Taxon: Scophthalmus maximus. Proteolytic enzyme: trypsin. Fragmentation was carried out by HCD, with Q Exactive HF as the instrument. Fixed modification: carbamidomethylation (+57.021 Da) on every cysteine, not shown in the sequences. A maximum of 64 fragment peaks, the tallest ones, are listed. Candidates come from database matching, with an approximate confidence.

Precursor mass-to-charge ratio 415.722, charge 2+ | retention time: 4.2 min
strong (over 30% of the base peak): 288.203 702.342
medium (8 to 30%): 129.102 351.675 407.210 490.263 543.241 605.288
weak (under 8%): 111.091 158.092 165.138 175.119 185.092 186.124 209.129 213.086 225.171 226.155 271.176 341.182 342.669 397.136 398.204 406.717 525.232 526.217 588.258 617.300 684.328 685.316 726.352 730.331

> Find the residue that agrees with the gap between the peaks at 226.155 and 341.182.
With a residue mass of 115.027, aspartate (D) matches the gap of 115.027.

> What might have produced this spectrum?
KPDSDLR - 99%

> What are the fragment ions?
175.119 = y1; 288.203 = y2; 490.263 = y4; 605.288 = y5; 702.342 = y6; 351.675 = y6++; 226.155 = b2; 341.182 = b3; 543.241 = b5; 158.092 = y1-NH3; 271.176 = y2-NH3; 588.258 = y5-NH3; 684.328 = y6-H2O; 685.316 = y6-NH3; 342.669 = y6-H2O++; 209.129 = b2-NH3; 525.232 = b5-H2O; 526.217 = b5-NH3; 406.717 = prec-H2O++; 407.210 = prec-NH3++; 185.092 = int PD-CO; 213.086 = int PD

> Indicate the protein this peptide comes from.
Calnexin (F2P81_008372, A0A6A4T240), residues 227 to 233; it is shared, with other genes numbering 2.

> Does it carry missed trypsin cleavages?
The peptide contains none.

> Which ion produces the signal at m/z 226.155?
The signal at m/z 226.155 corresponds to b2, namely the first 2 residues (KP), charge 1+.

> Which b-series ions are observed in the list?
b2, b3 and b5.